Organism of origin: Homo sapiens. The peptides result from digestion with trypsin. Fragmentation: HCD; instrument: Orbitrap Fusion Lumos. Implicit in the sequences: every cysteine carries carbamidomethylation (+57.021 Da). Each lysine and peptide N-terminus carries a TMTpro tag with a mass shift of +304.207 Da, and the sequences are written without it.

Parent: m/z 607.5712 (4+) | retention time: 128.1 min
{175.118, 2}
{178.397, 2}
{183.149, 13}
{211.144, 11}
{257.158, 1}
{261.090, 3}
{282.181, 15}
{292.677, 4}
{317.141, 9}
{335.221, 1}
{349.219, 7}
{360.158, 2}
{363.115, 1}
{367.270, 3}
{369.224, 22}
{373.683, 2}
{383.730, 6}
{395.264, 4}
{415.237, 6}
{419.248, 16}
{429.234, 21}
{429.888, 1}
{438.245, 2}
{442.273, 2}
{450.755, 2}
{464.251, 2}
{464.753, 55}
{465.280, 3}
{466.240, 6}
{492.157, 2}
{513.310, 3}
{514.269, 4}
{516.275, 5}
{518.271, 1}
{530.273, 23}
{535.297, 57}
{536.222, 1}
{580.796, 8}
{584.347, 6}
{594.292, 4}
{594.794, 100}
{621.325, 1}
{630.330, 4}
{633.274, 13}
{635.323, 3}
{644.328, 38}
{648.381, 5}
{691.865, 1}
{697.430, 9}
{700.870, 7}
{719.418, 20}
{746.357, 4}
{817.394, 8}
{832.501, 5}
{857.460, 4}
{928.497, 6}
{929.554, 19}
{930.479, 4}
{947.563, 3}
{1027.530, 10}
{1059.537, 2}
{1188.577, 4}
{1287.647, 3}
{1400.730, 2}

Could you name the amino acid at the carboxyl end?
Arginine, i.e. R.

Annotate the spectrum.
175.118 y1+ +R
369.224 y3+ +PP
536.222 y4+ +S(ph)
633.274 y5+ +P
317.141 y5++
746.357 y6+ +L
373.683 y6++
817.394 y7+ +A
930.479 y8+ +L
1027.530 y9+ +P
514.269 y9++
442.273 b1+ +H
513.310 b2+ +A
257.158 b2++
584.347 b3+ +A
292.677 b3++
697.430 b4+ +L
349.219 b4++
857.460 b5+ +C
429.234 b5++
928.497 b6+ +A
464.753 b6++
1059.537 b7+ +M
530.273 b7++
1188.577 b8+ +E
594.794 b8++
1287.647 b9+ +V
644.328 b9++
1400.730 b10+ +L
700.870 b10++
438.245 y4-H3PO4+
535.297 y5-H3PO4+
648.381 y6-H3PO4+
719.418 y7-H3PO4+
832.501 y8-H3PO4+
929.554 y9-H3PO4+
465.280 y9-H3PO4++
635.323 b9-H2O++
691.865 b10-H2O++
183.149 internal LP-CO
211.144 internal LP
261.090 internal ME
282.181 internal PLA
360.158 internal MEV
363.115 internal CAM
395.264 internal LPLA
492.157 internal CAME

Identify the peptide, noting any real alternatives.
HAALCAMEVLPLALPS(ph)PPR (prob. 0.99)

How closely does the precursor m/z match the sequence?
The calculated m/z is 607.5708, so the error is +0.7 ppm.

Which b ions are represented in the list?
b1, b2, b3, b4, b5, b6, b7, b8, b9 and b10.